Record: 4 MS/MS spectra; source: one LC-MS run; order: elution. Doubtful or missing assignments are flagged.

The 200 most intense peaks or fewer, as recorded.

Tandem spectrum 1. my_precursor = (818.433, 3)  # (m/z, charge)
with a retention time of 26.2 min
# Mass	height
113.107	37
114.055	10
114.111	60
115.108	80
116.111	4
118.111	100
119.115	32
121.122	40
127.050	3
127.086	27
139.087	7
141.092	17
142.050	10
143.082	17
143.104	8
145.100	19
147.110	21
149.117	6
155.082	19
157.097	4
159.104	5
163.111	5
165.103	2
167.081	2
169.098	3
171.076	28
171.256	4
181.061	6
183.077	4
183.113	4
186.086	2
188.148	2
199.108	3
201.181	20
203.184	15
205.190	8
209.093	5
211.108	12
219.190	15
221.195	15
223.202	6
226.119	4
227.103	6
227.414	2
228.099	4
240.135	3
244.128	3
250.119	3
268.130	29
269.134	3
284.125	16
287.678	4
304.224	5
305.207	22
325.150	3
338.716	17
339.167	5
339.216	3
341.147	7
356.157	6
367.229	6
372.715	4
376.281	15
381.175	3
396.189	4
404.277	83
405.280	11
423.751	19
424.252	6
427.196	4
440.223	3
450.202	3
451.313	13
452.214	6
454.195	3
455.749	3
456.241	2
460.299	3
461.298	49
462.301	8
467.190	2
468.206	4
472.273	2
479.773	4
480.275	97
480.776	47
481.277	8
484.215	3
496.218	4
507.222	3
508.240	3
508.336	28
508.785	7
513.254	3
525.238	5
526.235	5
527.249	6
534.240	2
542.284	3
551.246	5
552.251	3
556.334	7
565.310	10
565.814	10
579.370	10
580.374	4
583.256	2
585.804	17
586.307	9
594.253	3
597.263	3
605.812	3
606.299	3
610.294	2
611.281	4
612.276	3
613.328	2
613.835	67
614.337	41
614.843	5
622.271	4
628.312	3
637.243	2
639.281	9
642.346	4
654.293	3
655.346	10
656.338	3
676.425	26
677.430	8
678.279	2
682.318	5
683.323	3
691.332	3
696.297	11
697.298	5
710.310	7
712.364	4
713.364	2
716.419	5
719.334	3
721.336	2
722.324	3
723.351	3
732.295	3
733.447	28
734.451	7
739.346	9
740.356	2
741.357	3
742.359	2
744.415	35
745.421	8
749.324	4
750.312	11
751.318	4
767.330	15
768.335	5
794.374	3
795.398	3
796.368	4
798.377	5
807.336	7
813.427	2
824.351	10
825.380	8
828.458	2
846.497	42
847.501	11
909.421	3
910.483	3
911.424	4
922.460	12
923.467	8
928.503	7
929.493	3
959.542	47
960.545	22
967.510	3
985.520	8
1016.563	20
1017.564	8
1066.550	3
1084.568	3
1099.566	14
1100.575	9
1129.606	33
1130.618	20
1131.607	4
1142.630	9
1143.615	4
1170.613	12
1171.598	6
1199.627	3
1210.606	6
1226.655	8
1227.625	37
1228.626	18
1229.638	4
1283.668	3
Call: [+304.2054]-VGP[+15.9949]P[+15.9949]GPSGNAGPP[+15.9949]GP[+15.9949]P[+15.9949]GPAGK[+304.2054], favoured, 75% / other, outside chance, 25%
Neutral mass: 2452.277 Da
Assignments:
113.107: reporter
114.111: reporter
115.108: reporter
116.111: reporter
118.111: reporter
119.115: reporter
121.122: reporter
127.086: int. GP-28
143.082: int. GP[+15.9949]-28
155.082: int. GP
169.098: int. PA
171.076: int. GP[+15.9949]
183.113: int. PP[+15.9949]-28
186.086: int. NA
199.108: int. P[+15.9949]P[+15.9949]-28
211.108: int. PP[+15.9949]
226.119: int. AGP
227.103: int. P[+15.9949]P[+15.9949]
268.130: int. P[+15.9949]GP
269.134: int. P[+15.9949]GP iso1
284.125: int. GP[+15.9949]P[+15.9949]
325.150: int. GPP[+15.9949]G
338.716: y4^2
339.167: int. AGPP[+15.9949]
339.216: y4^2 iso1
341.147: int. GP[+15.9949]P[+15.9949]G
356.157: int. PSGN
367.229: y5^2
376.281: a1
381.175: int. P[+15.9949]P[+15.9949]GP
396.189: int. P[+15.9949]GPAG
404.277: b1
405.280: b1 iso1
423.751: y6^2
424.252: y6^2 iso1
451.313: y1
452.214: int. P[+15.9949]P[+15.9949]GPA
461.298: b2
462.301: b2 iso1
468.206: int. P[+15.9949]P[+15.9949]GPS
480.275: y7^2
480.776: y7^2 iso1
481.277: y7^2 iso2
484.215: int. PSGNAG
508.336: y2
508.785: y8^2
551.246: int. PP[+15.9949]GP[+15.9949]P[+15.9949]G
552.251: int. PP[+15.9949]GP[+15.9949]P[+15.9949]G iso1
556.334: b3-18
565.310: y9^2
565.814: y9^2 iso1
579.370: y3
580.374: y3 iso1
613.835: y10^2
614.337: y10^2 iso1
614.843: y10^2 iso2
642.346: y11^2
676.425: y4
677.430: y4 iso1
716.419: y5-17
733.447: y5
734.451: y5 iso1
744.415: b5
745.421: b5 iso1
846.497: y6
847.501: y6 iso1
910.483: b7-18
928.503: b7
959.542: y7
960.545: y7 iso1
967.510: b8-18
985.520: b8
1016.563: y8
1017.564: y8 iso1
1099.566: b9
1100.575: b9 iso1
1129.606: y9
1130.618: y9 iso1
1170.613: b10
1199.627: a11
1210.606: b11-17
1226.655: y10
1227.625: b11
1228.626: b11 iso1
1229.638: b11 iso2
1283.668: y11

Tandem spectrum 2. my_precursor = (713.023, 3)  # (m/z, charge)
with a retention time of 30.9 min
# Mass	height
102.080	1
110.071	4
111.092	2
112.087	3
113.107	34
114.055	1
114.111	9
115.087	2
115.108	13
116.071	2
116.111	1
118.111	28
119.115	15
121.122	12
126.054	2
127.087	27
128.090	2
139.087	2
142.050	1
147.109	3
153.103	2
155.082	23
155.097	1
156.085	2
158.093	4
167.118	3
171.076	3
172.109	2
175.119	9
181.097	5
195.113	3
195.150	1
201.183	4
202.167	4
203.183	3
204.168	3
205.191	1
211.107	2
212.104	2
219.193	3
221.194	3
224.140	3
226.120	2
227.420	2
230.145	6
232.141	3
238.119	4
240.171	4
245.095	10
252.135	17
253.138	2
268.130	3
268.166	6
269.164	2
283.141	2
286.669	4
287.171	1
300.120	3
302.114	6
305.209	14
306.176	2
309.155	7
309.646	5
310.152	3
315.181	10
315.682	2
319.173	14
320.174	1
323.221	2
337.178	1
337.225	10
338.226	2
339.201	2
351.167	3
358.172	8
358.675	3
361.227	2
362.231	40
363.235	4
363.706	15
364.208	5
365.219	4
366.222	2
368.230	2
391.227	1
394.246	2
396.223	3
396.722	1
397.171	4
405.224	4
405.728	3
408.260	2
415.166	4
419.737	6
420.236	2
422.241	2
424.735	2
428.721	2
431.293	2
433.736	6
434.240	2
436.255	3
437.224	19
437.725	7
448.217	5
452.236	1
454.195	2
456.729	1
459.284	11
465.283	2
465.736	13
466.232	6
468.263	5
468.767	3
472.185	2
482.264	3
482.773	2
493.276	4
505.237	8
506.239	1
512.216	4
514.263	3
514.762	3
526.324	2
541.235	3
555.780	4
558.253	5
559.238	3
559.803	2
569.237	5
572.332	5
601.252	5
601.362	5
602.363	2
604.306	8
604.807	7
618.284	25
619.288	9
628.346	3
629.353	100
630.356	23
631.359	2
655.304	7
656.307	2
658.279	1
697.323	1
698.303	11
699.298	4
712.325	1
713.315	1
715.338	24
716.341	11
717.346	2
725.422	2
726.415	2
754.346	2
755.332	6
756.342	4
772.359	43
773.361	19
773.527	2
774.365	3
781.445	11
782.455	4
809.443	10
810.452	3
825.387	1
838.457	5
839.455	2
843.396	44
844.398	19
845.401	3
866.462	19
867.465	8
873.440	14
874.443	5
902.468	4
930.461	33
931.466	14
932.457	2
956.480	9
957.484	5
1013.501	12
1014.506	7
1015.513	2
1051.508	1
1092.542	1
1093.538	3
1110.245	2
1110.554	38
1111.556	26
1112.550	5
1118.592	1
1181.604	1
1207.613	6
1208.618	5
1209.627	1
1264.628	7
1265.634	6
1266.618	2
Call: [+304.2054]-GPP[+15.9949]GPM[+15.9949]GPPGLAGPP[+15.9949]GESGR, probable, 85% / other, outside chance, 15%
Matched intensity: 75% | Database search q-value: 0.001 | Neutral mass: 2136.047 Da
Assignments:
112.087: imm(R-17)
113.107: reporter
114.111: reporter
115.108: reporter
116.111: reporter
118.111: reporter
119.115: reporter
121.122: reporter
127.087: int. GP-28
128.090: int. GP-28 iso1
155.082: int. GP
156.085: int. GP iso1
158.093: y1-17
167.118: int. PP-28
171.076: int. P[+15.9949]G
175.119: y1
195.113: int. PP
211.107: int. PP[+15.9949]
226.120: int. AGP
232.141: y2
245.095: int. PM[+15.9949]
252.135: int. GPP
253.138: int. GPP iso1
268.130: int. PP[+15.9949]G
268.166: int. PGL
300.120: int. P[+15.9949]GE
302.114: int. GPM[+15.9949]
309.155: int. GPPG
309.646: y6^2
319.173: y3
320.174: y3 iso1
339.201: int. PGLA
358.172: y7^2
358.675: y7^2 iso1
362.231: b1
363.235: b1 iso1
365.219: int. PPGL
366.222: int. PPGL iso1
396.223: int. PGLAG
397.171: int. PP[+15.9949]GE
415.166: int. P[+15.9949]GPM[+15.9949]
431.293: a2
436.255: int. PPGLA
448.217: y4
459.284: b2
472.185: int. P[+15.9949]GPM[+15.9949]G
493.276: int. PPGLAG
505.237: y5
506.239: y5 iso1
512.216: int. PP[+15.9949]GPM[+15.9949]
555.780: y12^2
569.237: int. PP[+15.9949]GPM[+15.9949]G
572.332: b3
601.252: y6-17
601.362: a4
602.363: a4 iso1
604.306: y13^2
604.807: y13^2 iso1
618.284: y6
619.288: y6 iso1
629.353: b4
630.356: b4 iso1
631.359: b4 iso2
697.323: y7-18
715.338: y7
716.341: y7 iso1
717.346: y7 iso2
726.415: b5
754.346: y8-18
755.332: y8-17
756.342: y8-17 iso1
772.359: y8
773.361: y8 iso1
774.365: y8 iso2
809.443: b6-64
810.452: b6-64 iso1
825.387: y9-18
843.396: y9
844.398: y9 iso1
845.401: y9 iso2
866.462: b7-64
867.465: b7-64 iso1
873.440: b6
874.443: b6 iso1
902.468: a7
930.461: b7
931.466: b7 iso1
956.480: y10
957.484: y10 iso1
1013.501: y11
1014.506: y11 iso1
1015.513: y11 iso2
1092.542: y12-18
1110.554: y12
1111.556: y12 iso1
1112.550: y12 iso2
1181.604: b10
1207.613: y13
1208.618: y13 iso1
1209.627: y13 iso2
1264.628: y14
1265.634: y14 iso1

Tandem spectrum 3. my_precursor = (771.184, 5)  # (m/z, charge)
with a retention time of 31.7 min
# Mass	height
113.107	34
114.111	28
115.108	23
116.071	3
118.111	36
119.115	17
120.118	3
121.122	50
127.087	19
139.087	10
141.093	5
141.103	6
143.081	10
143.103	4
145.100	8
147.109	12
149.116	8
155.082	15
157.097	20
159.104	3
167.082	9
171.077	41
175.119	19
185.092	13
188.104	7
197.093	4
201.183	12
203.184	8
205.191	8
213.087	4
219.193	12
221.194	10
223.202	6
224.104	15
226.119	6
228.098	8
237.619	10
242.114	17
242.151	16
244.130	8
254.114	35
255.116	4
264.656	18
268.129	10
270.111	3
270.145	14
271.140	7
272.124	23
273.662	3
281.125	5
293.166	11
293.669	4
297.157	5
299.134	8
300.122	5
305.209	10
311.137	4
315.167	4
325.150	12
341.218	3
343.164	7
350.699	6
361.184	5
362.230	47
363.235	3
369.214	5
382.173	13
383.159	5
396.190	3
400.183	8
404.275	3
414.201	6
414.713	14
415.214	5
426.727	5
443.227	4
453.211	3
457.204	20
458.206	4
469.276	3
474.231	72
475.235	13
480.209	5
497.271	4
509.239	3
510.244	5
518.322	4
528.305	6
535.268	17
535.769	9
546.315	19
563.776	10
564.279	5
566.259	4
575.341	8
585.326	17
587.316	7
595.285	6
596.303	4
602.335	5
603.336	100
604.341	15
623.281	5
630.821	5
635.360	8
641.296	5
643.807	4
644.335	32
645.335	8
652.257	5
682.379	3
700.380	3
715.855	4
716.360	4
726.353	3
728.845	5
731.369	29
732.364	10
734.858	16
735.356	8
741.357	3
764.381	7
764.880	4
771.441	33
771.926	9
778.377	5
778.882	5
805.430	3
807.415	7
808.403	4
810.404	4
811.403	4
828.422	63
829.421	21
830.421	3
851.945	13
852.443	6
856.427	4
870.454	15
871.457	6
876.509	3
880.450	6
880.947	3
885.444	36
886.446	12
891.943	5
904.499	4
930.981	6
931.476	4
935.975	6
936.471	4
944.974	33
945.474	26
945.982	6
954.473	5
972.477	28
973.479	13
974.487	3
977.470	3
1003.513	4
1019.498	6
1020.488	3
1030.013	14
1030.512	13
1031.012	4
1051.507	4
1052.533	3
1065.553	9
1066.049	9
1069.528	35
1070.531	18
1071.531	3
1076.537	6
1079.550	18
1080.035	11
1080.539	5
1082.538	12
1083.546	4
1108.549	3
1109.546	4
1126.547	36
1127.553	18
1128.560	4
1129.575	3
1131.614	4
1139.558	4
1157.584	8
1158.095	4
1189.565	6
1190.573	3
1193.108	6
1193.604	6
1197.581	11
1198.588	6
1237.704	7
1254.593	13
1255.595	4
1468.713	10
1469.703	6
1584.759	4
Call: [+304.2054]-GPSGPP[+15.9949]GP[+15.9949]DGNK[+304.2054]GEP[+15.9949]GVVGAP[+15.9949]GTAGPSGPSGLP[+15.9949]GER, outside chance, 35% / other, favoured, 65%
Neutral mass: 3850.884 Da
Assignments:
113.107: reporter
114.111: reporter
115.108: reporter
118.111: reporter
119.115: reporter
120.118: reporter
121.122: reporter
127.087: int. GP-28
143.081: int. P[+15.9949]G-28
155.082: int. GP
157.097: int. GV
167.082: int. PS-18
171.077: int. P[+15.9949]G
175.119: y1
185.092: int. PS
224.104: int. PSG-18
226.119: int. AGP
237.619: y4^2
242.114: int. PSG
254.114: int. P[+15.9949]GT-18
255.116: int. P[+15.9949]GT-18 iso1
268.129: int. GPP[+15.9949]
270.145: int. P[+15.9949]GV
272.124: int. P[+15.9949]GT
299.134: int. GAP[+15.9949]G
300.122: int. GEP[+15.9949]
325.150: int. GPP[+15.9949]G
343.164: int. AP[+15.9949]GT
361.184: y3
362.230: b1
363.235: b1 iso1
369.214: int. P[+15.9949]GVV
400.183: int. P[+15.9949]GTAG
414.713: y8^2
415.214: y8^2 iso1
443.227: y9^2
457.204: y4-17
458.206: y4-17 iso1
474.231: y4
475.235: y4 iso1
497.271: int. P[+15.9949]GVVGA
509.239: int. PSGPP[+15.9949]G
518.322: a3
528.305: b3-18
535.268: y11^2
535.769: y11^2 iso1
546.315: b3
563.776: y12^2
564.279: y12^2 iso1
575.341: a4
585.326: b4-18
587.316: y5
603.336: b4
604.341: b4 iso1
644.335: y6
645.335: y6 iso1
682.379: b5-18
731.369: y7
734.858: y16^2
735.356: y16^2 iso1
810.404: y8-18
811.403: y8-17
828.422: y8
829.421: y8 iso1
830.421: y8 iso2
870.454: b7
871.457: b7 iso1
885.444: y9
886.446: y9 iso1
935.975: b14-17^2
936.471: b14-17^2 iso1
954.473: y10-18
972.477: y10
973.479: y10 iso1
974.487: y10 iso2
1051.507: y31^3
1069.528: y11
1070.531: y11 iso1
1071.531: y11 iso2
1108.549: y12-18
1109.546: y12-18 iso1
1126.547: y12
1127.553: y12 iso1
1128.560: y12 iso2
1197.581: y13
1198.588: y13 iso1
1468.713: y16

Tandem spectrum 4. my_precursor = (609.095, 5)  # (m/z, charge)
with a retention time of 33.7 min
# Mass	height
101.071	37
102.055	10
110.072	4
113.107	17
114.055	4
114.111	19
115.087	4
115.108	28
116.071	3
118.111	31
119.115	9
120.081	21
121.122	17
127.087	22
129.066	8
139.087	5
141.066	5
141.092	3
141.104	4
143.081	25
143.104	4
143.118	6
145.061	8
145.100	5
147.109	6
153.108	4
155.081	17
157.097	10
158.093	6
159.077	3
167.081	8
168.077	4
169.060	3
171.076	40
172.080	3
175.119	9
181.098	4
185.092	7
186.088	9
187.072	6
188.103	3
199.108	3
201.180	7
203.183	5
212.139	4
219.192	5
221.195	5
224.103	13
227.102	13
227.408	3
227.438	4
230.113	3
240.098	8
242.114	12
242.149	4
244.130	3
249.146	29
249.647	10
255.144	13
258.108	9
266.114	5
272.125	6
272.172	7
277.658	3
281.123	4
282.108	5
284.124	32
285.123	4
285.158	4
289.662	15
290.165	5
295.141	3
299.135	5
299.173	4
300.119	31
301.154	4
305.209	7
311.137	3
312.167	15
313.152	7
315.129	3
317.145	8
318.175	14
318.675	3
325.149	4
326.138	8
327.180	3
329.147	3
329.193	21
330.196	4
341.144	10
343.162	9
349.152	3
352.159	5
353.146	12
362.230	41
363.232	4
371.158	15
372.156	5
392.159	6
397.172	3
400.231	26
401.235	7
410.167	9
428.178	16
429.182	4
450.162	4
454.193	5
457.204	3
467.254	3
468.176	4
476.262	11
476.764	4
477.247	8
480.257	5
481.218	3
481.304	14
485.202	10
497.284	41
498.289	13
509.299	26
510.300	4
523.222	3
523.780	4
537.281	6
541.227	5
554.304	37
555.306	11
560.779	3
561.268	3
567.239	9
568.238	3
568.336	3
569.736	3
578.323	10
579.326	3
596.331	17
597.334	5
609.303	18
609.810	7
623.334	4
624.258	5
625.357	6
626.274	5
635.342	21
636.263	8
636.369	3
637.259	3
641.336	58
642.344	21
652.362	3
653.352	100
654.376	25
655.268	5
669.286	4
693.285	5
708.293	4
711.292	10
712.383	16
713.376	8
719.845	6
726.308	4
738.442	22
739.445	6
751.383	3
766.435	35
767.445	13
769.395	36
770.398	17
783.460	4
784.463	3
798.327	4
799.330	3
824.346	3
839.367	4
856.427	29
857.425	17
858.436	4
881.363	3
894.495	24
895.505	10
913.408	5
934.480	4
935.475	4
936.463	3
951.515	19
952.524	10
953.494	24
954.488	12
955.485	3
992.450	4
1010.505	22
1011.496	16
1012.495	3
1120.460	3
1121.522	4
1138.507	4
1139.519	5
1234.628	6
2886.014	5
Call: [+304.2054]-GFSGLQGP[+15.9949]P[+15.9949]GP[+15.9949]P[+15.9949]GSP[+15.9949]GEQGPSGASGPAGPR, favoured, 70% / other, outside chance, 30%
Neutral mass: 3040.439 Da
Assignments:
101.071: imm(Q)
102.055: imm(E)
113.107: reporter
114.111: reporter
115.108: reporter
118.111: reporter
119.115: reporter
121.122: reporter
127.087: int. GP-28
129.066: int. GA
141.066: int. AS-18
143.081: int. GP[+15.9949]-28
145.061: int. SG
155.081: int. GP
157.097: int. PS-28
158.093: y1-17
159.077: int. AS
167.081: int. PS-18
169.060: int. GE-18
171.076: int. GP[+15.9949]
172.080: int. GP[+15.9949] iso1
175.119: y1
185.092: int. PS
186.088: int. QG
187.072: int. GE
199.108: int. P[+15.9949]P[+15.9949]-28
224.103: int. GPS-18
227.102: int. P[+15.9949]P[+15.9949]
230.113: int. EQ-28
240.098: int. EQ-18
242.114: int. GPS
242.149: int. LQ
249.146: y5^2
249.647: y5^2 iso1
255.144: y2-17
258.108: int. EQ
272.172: y2
277.658: y6^2
282.108: int. P[+15.9949]GE-18
284.124: int. GP[+15.9949]P[+15.9949]
299.135: int. QGP[+15.9949]
299.173: int. GLQ
300.119: int. P[+15.9949]GE
312.167: y3-17
313.152: int. PSGA
315.129: int. GEQ
329.193: y3
330.196: y3 iso1
341.144: int. GP[+15.9949]P[+15.9949]G
362.230: b1
363.232: b1 iso1
371.158: int. P[+15.9949]P[+15.9949]GS
397.172: int. P[+15.9949]P[+15.9949]GP[+15.9949]
400.231: y4
401.235: y4 iso1
428.178: int. P[+15.9949]GEQ
429.182: int. P[+15.9949]GEQ iso1
454.193: int. P[+15.9949]GP[+15.9949]P[+15.9949]G
457.204: int. PSGASG
477.247: y11^2
480.257: y5-17
481.304: a2
485.202: int. P[+15.9949]GEQG
497.284: y5
498.289: y5 iso1
509.299: b2
510.300: b2 iso1
537.281: y6-17
541.227: int. P[+15.9949]GP[+15.9949]P[+15.9949]GS
554.304: y6
555.306: y6 iso1
560.779: y13-18^2
561.268: y13-17^2
567.239: int. P[+15.9949]P[+15.9949]GP[+15.9949]P[+15.9949]G
568.238: int. P[+15.9949]P[+15.9949]GP[+15.9949]P[+15.9949]G iso1
568.336: a3
578.323: b3-18
579.326: b3-18 iso1
596.331: b3
597.334: b3 iso1
623.334: y7-18
625.357: a4
635.342: b4-18
641.336: y7
642.344: y7 iso1
653.352: b4
712.383: y8
738.442: a5
739.445: a5 iso1
751.383: y9-18
766.435: b5
769.395: y9
770.398: y9 iso1
839.367: y19-17^2
856.427: y10
857.425: y10 iso1
858.436: y10 iso2
894.495: b6
895.505: b6 iso1
934.480: b7-17
935.475: y11-18
936.463: y11-17
951.515: b7
952.524: b7 iso1
953.494: y11
1010.505: y12
1121.522: y13-17
1138.507: y25^2
1234.628: b10

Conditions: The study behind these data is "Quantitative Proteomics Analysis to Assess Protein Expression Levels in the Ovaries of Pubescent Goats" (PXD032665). Species sampled: Capra hircus. Conditions of this sample: strain: Anhui white goat; material: ovary; itraq mix: prepubertal and pubertal ovaries. Enzyme used for proteolysis: trypsin. Instrument = Q Exactive HF.